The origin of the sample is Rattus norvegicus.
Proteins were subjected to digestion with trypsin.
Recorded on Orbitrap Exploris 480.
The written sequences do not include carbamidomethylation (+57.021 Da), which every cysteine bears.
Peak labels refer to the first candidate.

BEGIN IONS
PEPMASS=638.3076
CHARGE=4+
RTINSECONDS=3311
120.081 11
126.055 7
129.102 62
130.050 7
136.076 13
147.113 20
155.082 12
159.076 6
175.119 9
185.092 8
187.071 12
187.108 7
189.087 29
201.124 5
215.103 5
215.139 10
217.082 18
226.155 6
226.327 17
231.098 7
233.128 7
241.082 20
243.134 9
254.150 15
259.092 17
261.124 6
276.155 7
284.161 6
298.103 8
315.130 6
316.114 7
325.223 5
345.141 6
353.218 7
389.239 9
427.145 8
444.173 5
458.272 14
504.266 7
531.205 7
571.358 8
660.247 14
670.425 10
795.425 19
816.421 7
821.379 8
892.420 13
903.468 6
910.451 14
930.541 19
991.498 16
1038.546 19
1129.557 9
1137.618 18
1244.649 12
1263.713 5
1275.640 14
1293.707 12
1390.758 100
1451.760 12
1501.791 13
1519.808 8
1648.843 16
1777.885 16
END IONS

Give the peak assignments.
y_1 +K: 147.113
y_2 +E: 276.155
y_3 +L: 389.239
y_4 +D: 504.266
y_6 +YK: 795.425
y_7 +D: 910.451
y_8 +K: 1038.546
y_9 +V: 1137.618
y_11 +GV: 1293.707
y_12 +P: 1390.758
y_13 +E: 1519.808
y_14 +E: 1648.843
y_15 +E: 1777.885
b_2 +SE: 217.082
b_3 +Q: 345.141
b_5 +GE: 531.205
b_6 +E: 660.247
y_1-H2O: 129.102
y_13-H2O: 1501.791
a_2: 189.087
int PG: 155.082
int GE-CO: 159.076
int GE: 187.071
int EL-CO: 215.139
int EE-CO: 231.098
int EE-H2O: 241.082
int EL: 243.134
int PGV: 254.150
int EE: 259.092
int GEE-H2O: 298.103
int EQG: 315.130
int GEE: 316.114
int PGVV: 353.218
int EQGE: 444.173
imm. Y: 136.076

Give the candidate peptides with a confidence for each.
SEQGEELEEEPGVVKDYKDLEK [99%]
Apparently also in the isolation window: KMNLGVGAYRDDNGKPYVLPSVR, charge 4, m/z 638.09; its peaks: y_1 175.119, y_4 458.272, y_5 571.358, y_6 670.425, y_8 930.541